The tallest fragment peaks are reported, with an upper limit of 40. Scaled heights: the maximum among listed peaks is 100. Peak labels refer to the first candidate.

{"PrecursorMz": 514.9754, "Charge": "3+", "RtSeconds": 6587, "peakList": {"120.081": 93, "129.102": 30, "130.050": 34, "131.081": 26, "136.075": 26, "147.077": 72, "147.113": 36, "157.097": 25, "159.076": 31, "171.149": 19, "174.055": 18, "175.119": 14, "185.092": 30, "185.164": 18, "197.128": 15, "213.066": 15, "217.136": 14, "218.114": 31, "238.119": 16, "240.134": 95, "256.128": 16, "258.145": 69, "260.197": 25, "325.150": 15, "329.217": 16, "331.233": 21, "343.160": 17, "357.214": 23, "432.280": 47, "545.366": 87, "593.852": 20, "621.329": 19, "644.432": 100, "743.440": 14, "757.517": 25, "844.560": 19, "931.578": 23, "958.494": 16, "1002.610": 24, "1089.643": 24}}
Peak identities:
147.113,y1 +K
260.197,y2 +L
331.233,y3 +A
432.280,y4 +T
545.366,y5 +I
644.432,y6 +V
757.517,y7 +L
844.560,y8 +S
931.578,y9 +S
1002.610,y10 +A
1089.643,y11 +S
593.852,y12++ +P
159.076,b2 +AS
258.145,b3 +V
357.214,b4 +V
129.102,y1-H2O
240.134,b3-H2O
131.081,a2
329.217,a4
157.097,internal-PS-CO
185.092,internal-PS
197.128,internal-VP
238.119,internal-PSA-H2O
256.128,internal-PSA
343.160,internal-PSAS
Peptide call: ASVVPSASSLVITALK [0.99]
Mods: none; Molecular formula: C69H123N17O22; Precursor mass error: +1.0 ppm; Matched intensity: 67%; Protein match: Large ribosomal subunit protein uL11 (RPL12, Q5AJF7); Location: 71-86; Neutral mass: 1541.904 Da; Specificity: one end was not made by the enzyme; Stretches of unproven order: A1-S2

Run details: Proteolysis: trypsin. Frag. method: HCD.